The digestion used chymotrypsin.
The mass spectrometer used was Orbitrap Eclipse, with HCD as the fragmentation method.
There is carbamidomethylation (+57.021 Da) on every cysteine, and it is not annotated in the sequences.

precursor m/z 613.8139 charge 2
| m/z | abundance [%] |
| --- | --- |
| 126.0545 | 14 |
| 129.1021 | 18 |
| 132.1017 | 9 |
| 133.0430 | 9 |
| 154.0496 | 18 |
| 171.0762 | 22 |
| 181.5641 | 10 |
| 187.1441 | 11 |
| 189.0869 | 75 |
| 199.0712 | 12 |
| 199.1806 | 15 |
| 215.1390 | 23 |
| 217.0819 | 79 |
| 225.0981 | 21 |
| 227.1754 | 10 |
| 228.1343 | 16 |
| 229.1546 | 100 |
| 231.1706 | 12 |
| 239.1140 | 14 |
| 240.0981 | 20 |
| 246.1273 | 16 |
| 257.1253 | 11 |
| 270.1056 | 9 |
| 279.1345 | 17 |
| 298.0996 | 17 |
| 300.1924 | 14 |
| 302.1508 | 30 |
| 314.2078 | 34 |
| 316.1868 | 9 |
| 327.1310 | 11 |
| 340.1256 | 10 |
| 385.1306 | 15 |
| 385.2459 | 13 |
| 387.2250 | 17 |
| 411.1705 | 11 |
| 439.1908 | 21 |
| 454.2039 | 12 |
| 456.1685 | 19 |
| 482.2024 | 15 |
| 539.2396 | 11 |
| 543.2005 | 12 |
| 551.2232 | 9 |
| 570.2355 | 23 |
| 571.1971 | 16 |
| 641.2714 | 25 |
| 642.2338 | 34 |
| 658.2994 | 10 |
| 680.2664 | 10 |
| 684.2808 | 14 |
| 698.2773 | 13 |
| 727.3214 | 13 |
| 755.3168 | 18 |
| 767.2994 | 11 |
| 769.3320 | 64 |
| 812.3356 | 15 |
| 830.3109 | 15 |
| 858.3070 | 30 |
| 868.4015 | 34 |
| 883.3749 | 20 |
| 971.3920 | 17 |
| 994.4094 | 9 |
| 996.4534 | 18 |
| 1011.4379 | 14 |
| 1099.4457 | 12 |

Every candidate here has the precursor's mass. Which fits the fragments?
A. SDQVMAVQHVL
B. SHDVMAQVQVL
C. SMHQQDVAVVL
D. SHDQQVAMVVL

B, SHDVMAQVQVL. Matching b and y ions: 3 for A, 10 for B, 3 for C and 5 for D.

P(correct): 99%
Peak identities:
mz,ion
132.1017,y1+
231.1706,y2+
225.0981,b2+
340.1256,b3+
439.1908,b4+
570.2355,b5+
641.2714,b6+
769.3320,b7+
868.4015,b8+
996.4534,b9+